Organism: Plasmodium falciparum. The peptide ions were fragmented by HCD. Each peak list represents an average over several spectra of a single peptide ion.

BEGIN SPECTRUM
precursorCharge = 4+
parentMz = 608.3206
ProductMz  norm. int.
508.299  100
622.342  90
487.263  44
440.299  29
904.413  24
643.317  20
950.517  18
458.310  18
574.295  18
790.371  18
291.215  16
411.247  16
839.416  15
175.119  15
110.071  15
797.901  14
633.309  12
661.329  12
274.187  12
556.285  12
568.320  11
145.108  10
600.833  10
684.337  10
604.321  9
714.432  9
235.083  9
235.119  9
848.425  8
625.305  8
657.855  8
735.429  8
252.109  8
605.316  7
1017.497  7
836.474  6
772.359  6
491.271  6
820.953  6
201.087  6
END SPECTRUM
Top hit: [iTRAQ4plex]-LNDSSENLVNHINTINPHVR
Conf.: very strong
Molecular formula: C100[13C]3H168N33[15N]O34 | Monoisotopic mass: 2429.2533 Da | Bonds covered: 17 of 19 | Order taken from the database: L1-D3
Matched peaks: 508.299 is y4, 622.342 is y5, 487.263 is b3, 904.413 is b7, 643.317 is b5-H2O, 950.517 is y8, 574.295 is b4, 790.371 is b6, 411.247 is y3, 839.416 is b14-H2O++, 175.119 is y1, 110.071 is immonium H, 797.901 is b13++, 661.329 is b5, 274.187 is y2, 556.285 is b4-H2O, 145.108 is intact tag, 600.833 is y10++, 684.337 is b11++, 235.119 is int. PH, 848.425 is b14++, 657.855 is y11++, 735.429 is y6, 252.109 is int. NH, 605.316 is y5-NH3, 1017.497 is b8, 836.474 is y7, 772.359 is b6-H2O, 491.271 is y4-NH3, 820.953 is y14++